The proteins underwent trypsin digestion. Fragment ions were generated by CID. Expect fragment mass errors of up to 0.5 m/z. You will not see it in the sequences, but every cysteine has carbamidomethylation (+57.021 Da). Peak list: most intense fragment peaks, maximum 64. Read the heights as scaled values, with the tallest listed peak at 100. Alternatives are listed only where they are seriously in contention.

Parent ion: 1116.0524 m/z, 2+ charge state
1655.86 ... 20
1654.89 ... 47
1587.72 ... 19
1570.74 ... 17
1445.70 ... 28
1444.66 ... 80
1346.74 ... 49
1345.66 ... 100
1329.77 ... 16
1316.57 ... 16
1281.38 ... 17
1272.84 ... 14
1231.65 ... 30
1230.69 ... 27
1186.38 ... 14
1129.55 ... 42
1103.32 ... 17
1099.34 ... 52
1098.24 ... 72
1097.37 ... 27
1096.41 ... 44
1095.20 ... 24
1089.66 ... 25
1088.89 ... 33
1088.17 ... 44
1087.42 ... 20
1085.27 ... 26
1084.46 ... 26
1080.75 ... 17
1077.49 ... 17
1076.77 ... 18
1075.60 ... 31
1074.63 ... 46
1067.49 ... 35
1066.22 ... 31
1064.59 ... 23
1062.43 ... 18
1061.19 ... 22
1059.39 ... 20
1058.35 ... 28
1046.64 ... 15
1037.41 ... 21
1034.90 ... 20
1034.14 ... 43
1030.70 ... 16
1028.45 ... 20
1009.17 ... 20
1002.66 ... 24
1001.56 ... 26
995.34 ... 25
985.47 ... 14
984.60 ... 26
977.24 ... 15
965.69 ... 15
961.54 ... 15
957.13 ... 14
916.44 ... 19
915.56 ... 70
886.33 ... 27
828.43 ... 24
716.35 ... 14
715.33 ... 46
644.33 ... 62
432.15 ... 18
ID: LEEDGDNIDTTLSLALVDAAR
P(correct): 0.99
Next best: none close
Calculated monoisotopic mass: 2230.0965 Da
Precursor mass error: -2.8 ppm
Share of listed intensity explained: 33%
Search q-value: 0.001
Residues the ladder does not order: L1-I8, L16-V17, D18-R21
Peak labels: y4 at 432.15; y6 at 644.33; y7 at 715.33; y7 iso1 at 716.35; y8 at 828.43; b8 at 886.33; y9 at 915.56; y9 iso1 at 916.44; y10 at 1028.45; b10-H2O at 1084.46; y11 at 1129.55; b11-NH3 at 1186.38; y12 at 1230.69; b12 at 1316.57; y13 at 1345.66; y13 iso1 at 1346.74; b15-NH3 at 1570.74; b15 at 1587.72